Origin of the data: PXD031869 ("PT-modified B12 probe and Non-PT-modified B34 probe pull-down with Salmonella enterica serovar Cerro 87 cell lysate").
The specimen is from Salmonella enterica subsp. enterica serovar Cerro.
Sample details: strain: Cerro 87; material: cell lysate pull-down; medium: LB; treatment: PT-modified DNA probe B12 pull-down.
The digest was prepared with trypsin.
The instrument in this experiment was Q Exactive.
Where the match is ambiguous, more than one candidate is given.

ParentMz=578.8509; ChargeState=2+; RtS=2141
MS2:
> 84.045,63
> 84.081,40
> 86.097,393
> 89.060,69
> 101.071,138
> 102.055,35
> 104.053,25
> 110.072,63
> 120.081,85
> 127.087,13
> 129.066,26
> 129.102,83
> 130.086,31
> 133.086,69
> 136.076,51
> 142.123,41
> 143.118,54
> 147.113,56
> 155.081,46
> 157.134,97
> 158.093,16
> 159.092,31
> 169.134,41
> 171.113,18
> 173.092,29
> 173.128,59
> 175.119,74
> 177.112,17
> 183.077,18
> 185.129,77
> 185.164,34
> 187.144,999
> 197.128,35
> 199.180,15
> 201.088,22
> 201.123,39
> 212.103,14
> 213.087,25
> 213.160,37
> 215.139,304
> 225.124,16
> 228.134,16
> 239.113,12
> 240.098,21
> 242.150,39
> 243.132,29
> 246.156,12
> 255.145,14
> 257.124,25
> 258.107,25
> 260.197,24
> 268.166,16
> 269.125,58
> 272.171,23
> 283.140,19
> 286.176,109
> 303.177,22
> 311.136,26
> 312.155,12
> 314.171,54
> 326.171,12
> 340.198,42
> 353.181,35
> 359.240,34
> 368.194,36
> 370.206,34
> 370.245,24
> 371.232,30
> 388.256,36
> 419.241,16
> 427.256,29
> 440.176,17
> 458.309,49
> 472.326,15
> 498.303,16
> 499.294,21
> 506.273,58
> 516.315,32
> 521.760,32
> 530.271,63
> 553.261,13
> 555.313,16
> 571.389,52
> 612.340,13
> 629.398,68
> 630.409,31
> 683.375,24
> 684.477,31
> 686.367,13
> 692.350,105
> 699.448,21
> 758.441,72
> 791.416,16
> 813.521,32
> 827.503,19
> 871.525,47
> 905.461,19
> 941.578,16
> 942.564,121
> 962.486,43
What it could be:
#1 TIALELQQLK (0.99)
Mods: none; Matched intensity: 59%; Bonds covered: 8 of 9; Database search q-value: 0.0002; Stretches of unproven order: T1-I2
Fragment annotation:
84.045,E-H2O immonium
84.081,K-NH3 immonium
86.097,L/I immonium
101.071,Q immonium
102.055,E immonium
129.102,y1-H2O
130.086,y1-NH3
147.113,y1
157.134,IA-CO internal
185.129,IA internal
187.144,a2
197.128,b2-H2O
215.139,b2
225.124,LE-H2O internal
242.150,LQ internal
243.132,LE internal
257.124,QQ internal
260.197,y2
268.166,b3-H2O
286.176,b3
314.171,ALE internal
370.206,LQQ internal
370.245,y3-H2O
371.232,y3-NH3
388.256,y3
427.256,IALE internal
498.303,y4-H2O
516.315,y4
629.398,y5
758.441,y6
871.525,y7
942.564,y8